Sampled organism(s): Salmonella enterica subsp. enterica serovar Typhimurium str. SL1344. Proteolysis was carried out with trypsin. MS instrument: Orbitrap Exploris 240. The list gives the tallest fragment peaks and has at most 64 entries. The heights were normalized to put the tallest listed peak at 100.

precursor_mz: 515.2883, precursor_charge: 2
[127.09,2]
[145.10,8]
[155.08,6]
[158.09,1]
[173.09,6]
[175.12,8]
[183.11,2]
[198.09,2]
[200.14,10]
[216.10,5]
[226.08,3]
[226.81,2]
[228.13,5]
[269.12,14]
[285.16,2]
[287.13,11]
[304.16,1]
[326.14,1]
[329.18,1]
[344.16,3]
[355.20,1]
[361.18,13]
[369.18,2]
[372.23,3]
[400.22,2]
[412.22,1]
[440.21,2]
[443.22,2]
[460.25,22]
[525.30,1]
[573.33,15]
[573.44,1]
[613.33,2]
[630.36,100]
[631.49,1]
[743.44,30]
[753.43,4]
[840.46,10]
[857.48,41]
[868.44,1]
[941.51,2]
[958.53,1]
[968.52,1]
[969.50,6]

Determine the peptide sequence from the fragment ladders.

Since the precursor at m/z 515.2883 has charge 2+, its neutral mass is 1028.562 Da.

In the y series, reading runs from the C-terminus and begins at water plus a proton (19.018):
y1 175.12: +156.10 = R
y2 304.16: +129.04 = E
y3 361.18: +57.02 = G
y4 460.25: +99.07 = V
y5 573.33: +113.08 = L/I
y6 630.36: +57.03 = G
y7 743.44: +113.08 = L/I
y8 857.48: +114.04 = N
y9 958.53: +101.05 = T
The whole peptide (MH+) lies 71.04 above the last y ion, matching A

For the b series, read from the N-terminus and start from a proton (1.007):
b2 173.09: +172.08 = a gap that may be A + T (this step gives no order)
b3 287.13: +114.04 = N
b4 400.22: +113.09 = L/I

Match = ATNLGLVGER, mass (calc.) = 1028.561 Da. The mass differences alone cannot distinguish L from I.

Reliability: 0.99
Ion assignments: {"175.12": "y1+", "304.16": "y2+", "361.18": "y3+", "460.25": "y4+", "573.33": "y5+", "630.36": "y6+", "743.44": "y7+", "372.23": "y7++", "857.48": "y8+", "958.53": "y9+", "173.09": "b2+", "287.13": "b3+", "400.22": "b4+", "158.09": "y1-NH3+", "344.16": "y3-NH3+", "443.22": "y4-NH3+", "613.33": "y6-NH3+", "840.46": "y8-NH3+", "941.51": "y9-NH3+", "155.08": "b2-H2O+", "269.12": "b3-H2O+", "440.21": "b5-NH3+", "145.10": "a2+", "198.09": "internal-TN-H2O", "200.14": "internal-NL-CO", "216.10": "internal-TN", "228.13": "internal-NL", "285.16": "internal-NLG", "329.18": "internal-TNL"}